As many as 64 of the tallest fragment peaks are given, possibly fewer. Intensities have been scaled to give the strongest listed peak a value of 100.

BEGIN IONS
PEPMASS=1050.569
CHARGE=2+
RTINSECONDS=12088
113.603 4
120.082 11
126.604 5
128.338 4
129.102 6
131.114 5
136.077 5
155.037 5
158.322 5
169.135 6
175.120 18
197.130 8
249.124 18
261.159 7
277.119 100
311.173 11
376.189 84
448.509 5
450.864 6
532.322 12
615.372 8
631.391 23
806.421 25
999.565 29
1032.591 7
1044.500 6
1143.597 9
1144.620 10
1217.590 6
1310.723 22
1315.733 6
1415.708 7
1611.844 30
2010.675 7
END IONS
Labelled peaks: [(175.120, "y1"), (532.322, "y4"), (631.391, "y5"), (999.565, "y9"), (1143.597, "y11"), (1415.708, "y14"), (1611.844, "y16"), (806.421, "y16²⁺"), (277.119, "b2"), (376.189, "b3"), (249.124, "a2"), (169.135, "PV-CO internal"), (197.130, "PV internal"), (261.159, "FI internal"), (311.173, "PVN internal"), (120.082, "immonium F")]
Candidate peptides:
- FEVIPVNSAGSPVGDVPFIR [90%]
Modifications: none
Calculated mass: 2099.1051 Da
Matched intensity: 76%
Cleavages seen: 9 of 19
From protein: Disco-interacting protein 2 homolog B (DIP2B, Q9P265)
Residues: 774-793
Order not fixed by the main ion series: F1-E2, P5-V6, N7-A9, G10-S11, P12-D15, P17-I19

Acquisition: Sample origin: Homo sapiens. MS2 fragmentation method: HCD.